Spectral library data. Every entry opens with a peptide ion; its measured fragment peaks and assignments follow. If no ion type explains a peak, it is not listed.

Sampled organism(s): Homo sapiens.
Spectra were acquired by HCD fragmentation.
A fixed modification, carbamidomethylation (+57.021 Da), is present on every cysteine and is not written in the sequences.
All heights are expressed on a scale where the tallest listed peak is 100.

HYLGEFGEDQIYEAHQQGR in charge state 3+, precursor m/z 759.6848
988.463, 100 y8
301.130, 74 b2
273.135, 70 a2
696.356, 59 y6
825.399, 55 y7
625.318, 50 y5
396.204, 42 b3-H2O
488.258, 31 y4
1176.496, 28 b10
747.352, 26 b6
600.280, 25 b5
1101.545, 25 y9
175.119, 24 y1
360.201, 22 y3
933.414, 20 b8
244.093, 20 int(DQ)
1344.624, 18 y11
187.072, 17 int(GE)
1048.441, 16 b9
232.141, 14 y2
804.370, 14 b7
449.167, 12 int(FGED)
971.438, 12 y8-NH3
471.233, 12 b4
1530.694, 11 y13
334.139, 11 int(GEF)
1229.602, 9 y10
1289.581, 9 b11
1212.591, 9 y10-NH3
249.160, 8 int(YL-CO)
313.161, 8 y5++
302.099, 8 int(GED)
414.214, 7 b3
171.113, 7 int(LG)
227.065, 7 int(ED-H2O)
242.150, 5 int(QI)
277.156, 5 int(YL)
608.292, 4 y5-NH3
729.329, 4 b6-H2O
293.114, 4 int(YE)
572.286, 4 a5
300.155, 4 int(LGE)
807.394, 4 y7-H2O
645.291, 4 b11++
470.247, 4 y4-H2O
266.124, 4 int(HQ)
839.375, 3 y14++
245.077, 3 int(ED)
Conf.: high, 99%

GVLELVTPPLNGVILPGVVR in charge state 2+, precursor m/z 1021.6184
1330.820, 100 y13
527.330, 58 y5
665.913, 52 y13++
243.134, 42 int(LE)
1431.869, 32 y14
399.224, 25 b4
356.218, 24 int(LEL)
270.181, 22 b3
640.413, 22 y6
353.218, 19 int(PGVV)
909.588, 19 y9
753.497, 19 y7
381.212, 18 b4-H2O
512.307, 16 b5
371.228, 14 a4
1234.771, 13 y12 M+1
175.119, 13 y1
1233.771, 13 y12
484.314, 11 a5
129.102, 11 a2
1023.631, 11 y10
215.139, 10 int(LE-CO)
694.412, 8 b7-H2O
1531.937, 8 y15 M+1
1313.803, 8 y13-NH3
1530.934, 8 y15
611.376, 8 b6
583.382, 7 a6
213.160, 7 int(VL)
185.165, 7 int(VL-CO)
157.097, 7 b2
324.228, 7 int(ILP)
211.144, 6 int(PL)
183.149, 6 int(PL-CO)
342.202, 6 int(VLE)
324.191, 6 int(VLE-H2O)
712.425, 6 b7
308.197, 6 int(PPL)
578.329, 6 int(PPLNGV)
254.150, 5 int(PGV)
494.296, 5 b5-H2O
201.123, 5 int(VT)
510.300, 5 y5-NH3
1136.707, 5 y11
657.404, 5 y13-NH3++
422.238, 5 int(PPLN)
225.123, 5 int(LE-H2O)
314.208, 5 int(LVT)
155.081, 4 int(PG)
684.427, 4 a7
274.187, 4 y2
Conf.: high, 99%

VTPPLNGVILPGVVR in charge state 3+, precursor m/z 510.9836
527.330, 100 y5
264.168, 43 y5++
430.275, 23 y4
173.128, 18 a2
753.503, 18 y7
640.414, 17 y6
201.124, 15 b2
578.328, 13 int(PPLNGV)
665.915, 12 y13++
175.119, 11 y1
479.261, 11 int(PPLNG)
254.150, 11 int(PGV)
679.377, 9 b7
1023.632, 4 y10
373.256, 4 y3
778.447, 3 b8
308.196, 3 int(PPL)
155.082, 3 int(PG)
211.145, 2 int(PL)
Conf.: high, 99%

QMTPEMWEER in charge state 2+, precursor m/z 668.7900
976.422, 100 y7
1077.464, 44 y8
659.784, 37 prec-H2O++
488.715, 36 y7++
750.322, 35 y5
619.287, 29 y4
343.142, 19 b3-H2O
304.162, 18 y2
361.155, 17 b3
227.103, 17 int(PE)
242.096, 16 b2-H2O
232.111, 16 a2
260.106, 16 b2
879.369, 14 y6
433.206, 13 y3
175.119, 11 y1
199.108, 6 int(TP)
539.243, 5 y8++
570.224, 5 b5-NH3
344.128, 5 b3-NH3
358.144, 3 int(PEM)
243.081, 2 b2-NH3
Conf.: high, 99%

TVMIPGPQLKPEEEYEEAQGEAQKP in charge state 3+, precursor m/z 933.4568
201.124, 100 b2
332.164, 92 b3
1177.562, 62 y21++
173.129, 44 a2
621.372, 27 int(PGPQLK)
493.277, 19 int(PGPQL)
217.137, 17 int(MI-CO)
1120.031, 15 y20-H2O++
244.166, 14 y2
104.053, 12 immonium M
1733.752, 12 y15
445.248, 11 b4
417.253, 10 a4
380.193, 9 int(PGPQ)
629.326, 8 y6
1169.052, 7 y21-NH3++
116.071, 7 y1
386.167, 7 int(EAQG)
200.103, 6 int(AQ)
828.421, 6 y8
957.457, 5 y9
1300.126, 5 y23++ M+1
101.071, 5 immonium Q
443.261, 5 y4
245.132, 5 int(MI)
1100.528, 5 y19++
257.161, 5 int(QK)
1129.036, 4 y20++
328.198, 4 int(AQK)
1086.509, 4 y10
757.385, 3 y7
1168.560, 3 y21-H2O++
467.298, 3 int(PQLK)
1299.631, 3 y23++
226.119, 3 int(PQ)
372.225, 3 y3
1234.099, 3 y22++
740.356, 2 y7-NH3
339.203, 2 int(PQL)
187.072, 2 int(GE)
396.224, 2 int(GPQL)
1618.687, 2 y14-H2O
155.082, 2 int(PG)
1249.574, 2 y11
231.116, 2 int(VM)
1861.847, 2 y16
136.076, 2 immonium Y
283.141, 2 int(GPQ)
427.239, 2 b4-H2O
258.109, 2 int(GEA)
227.103, 2 int(PE)
Conf.: high, 99%

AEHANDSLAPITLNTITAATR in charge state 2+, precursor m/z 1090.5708
1271.734, 100 y12
909.407, 50 b9
1342.771, 43 y13
338.146, 31 b3
409.183, 22 b4
838.370, 18 b8
638.250, 18 b6
990.531, 15 y19++
820.359, 15 b8-H2O
1542.888, 14 y15
725.284, 14 b7
110.072, 13 immonium H
1771.958, 12 y17
175.119, 12 y1
1061.599, 12 y10
523.226, 11 b5
519.289, 10 y5
1455.859, 10 y14
810.376, 9 a8
209.104, 8 int(HA)
847.464, 8 y8
892.386, 8 b9-NH3
707.274, 8 b7-H2O
1842.999, 7 y18
1657.916, 7 y16
881.413, 7 a9
320.136, 6 b3-H2O
891.390, 6 b9-H2O
1081.574, 6 prec-H2O++
438.174, 6 int(HAND)
1119.551, 5 b11
381.189, 4 a4
1174.682, 4 y11
418.242, 4 y4
347.205, 3 y3
733.421, 3 y7
708.266, 3 b7-NH3
632.375, 3 y6
267.109, 3 int(EH)
Conf.: high, 99%